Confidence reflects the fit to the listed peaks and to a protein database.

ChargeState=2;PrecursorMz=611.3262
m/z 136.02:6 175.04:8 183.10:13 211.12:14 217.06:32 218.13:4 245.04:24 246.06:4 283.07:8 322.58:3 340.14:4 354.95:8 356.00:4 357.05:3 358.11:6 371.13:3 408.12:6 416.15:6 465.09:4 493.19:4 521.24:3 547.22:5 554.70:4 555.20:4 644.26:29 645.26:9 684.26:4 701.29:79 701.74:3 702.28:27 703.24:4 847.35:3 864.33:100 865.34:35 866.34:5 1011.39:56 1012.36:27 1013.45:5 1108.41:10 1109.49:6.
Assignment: LPFYGPMAAVR [high, 99%]
Calculated monoisotopic mass: 1220.6376 Da
Precursor error: +0.2 ppm
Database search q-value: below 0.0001
From protein: Polyribonucleotide nucleotidyltransferase (pnp, Q115K2)
Neutral mass: 1220.638 Da
Fragment annotation: immonium Y 136.02, y1 175.04, a2 183.10, b2 211.12, y6++ 322.58, b3-H2O 340.14, b3 358.11, y4 416.15, a4 493.19, b4 521.24, y5 547.22, y10++ 554.70, y6 644.26, y6 isotope 645.26, y7-NH3 684.26, y7 701.29, y8-NH3 847.35, y8 864.33, y8 isotope 865.34, y9 1011.39, y9 isotope 1012.36, y10 1108.41, y10 isotope 1109.49

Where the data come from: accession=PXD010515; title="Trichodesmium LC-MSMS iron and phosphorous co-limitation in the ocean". Material from Trichodesmium erythraeum IMS101 was analysed. Digestion of the proteins employed trypsin. MS/MS acquired on Orbitrap Fusion. The fragment scans are low resolution (about ±0.5 m/z).